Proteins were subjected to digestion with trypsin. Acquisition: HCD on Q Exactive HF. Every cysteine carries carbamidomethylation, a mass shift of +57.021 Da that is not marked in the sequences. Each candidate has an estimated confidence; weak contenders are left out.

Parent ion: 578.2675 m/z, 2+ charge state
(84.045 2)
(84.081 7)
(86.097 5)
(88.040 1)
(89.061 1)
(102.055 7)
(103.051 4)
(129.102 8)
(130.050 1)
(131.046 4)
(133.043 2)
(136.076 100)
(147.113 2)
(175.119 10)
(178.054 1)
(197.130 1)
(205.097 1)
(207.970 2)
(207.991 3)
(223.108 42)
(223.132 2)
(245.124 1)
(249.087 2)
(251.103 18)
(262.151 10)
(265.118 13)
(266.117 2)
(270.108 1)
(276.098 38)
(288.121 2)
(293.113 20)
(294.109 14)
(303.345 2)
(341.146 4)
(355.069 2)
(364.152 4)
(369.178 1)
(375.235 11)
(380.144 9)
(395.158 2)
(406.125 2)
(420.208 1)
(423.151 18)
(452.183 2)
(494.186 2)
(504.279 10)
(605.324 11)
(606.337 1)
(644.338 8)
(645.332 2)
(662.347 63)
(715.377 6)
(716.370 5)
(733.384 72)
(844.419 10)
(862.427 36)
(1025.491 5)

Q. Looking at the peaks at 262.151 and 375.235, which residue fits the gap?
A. Delta = 113.084; match: leucine or isoleucine (L/I) (residue mass 113.084).

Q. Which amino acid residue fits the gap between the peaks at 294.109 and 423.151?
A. The peaks are 129.042 apart, matching glutamate (E) with residue mass 129.043.

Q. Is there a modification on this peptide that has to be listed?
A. The answer is yes: carbamylation on the N-terminus.

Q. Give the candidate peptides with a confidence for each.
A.
- (carb)-SYEAGTEISR [90%]

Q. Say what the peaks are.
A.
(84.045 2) [immonium E-H2O]
(84.081 7) [?]
(86.097 5) [immonium L/I]
(88.040 1) [?]
(89.061 1) [?]
(102.055 7) [immonium E]
(103.051 4) [a1+]
(129.102 8) [?]
(130.050 1) [?]
(131.046 4) [b1+]
(133.043 2) [?]
(136.076 100) [immonium Y]
(147.113 2) [?]
(175.119 10) [y1+]
(178.054 1) [?]
(197.130 1) [?]
(205.097 1) [?]
(207.970 2) [?]
(207.991 3) [?]
(223.108 42) [?]
(223.132 2) [?]
(245.124 1) [y2-NH3+]
(249.087 2) [?]
(251.103 18) [?]
(262.151 10) [y2+]
(265.118 13) [int. YE-CO]
(266.117 2) [?]
(270.108 1) [int. GTE-H2O]
(276.098 38) [b2-H2O+]
(288.121 2) [int. GTE]
(293.113 20) [int. YE]
(294.109 14) [b2+]
(303.345 2) [?]
(341.146 4) [?]
(355.069 2) [?]
(364.152 4) [int. YEA]
(369.178 1) [?]
(375.235 11) [y3+]
(380.144 9) [?]
(395.158 2) [a3+]
(406.125 2) [?]
(420.208 1) [?]
(423.151 18) [b3+]
(452.183 2) [?]
(494.186 2) [b4+]
(504.279 10) [y4+]
(605.324 11) [y5+]
(606.337 1) [?]
(644.338 8) [y6-H2O+]
(645.332 2) [?]
(662.347 63) [y6+]
(715.377 6) [y7-H2O+]
(716.370 5) [?]
(733.384 72) [y7+]
(844.419 10) [y8-H2O+]
(862.427 36) [y8+]
(1025.491 5) [y9+]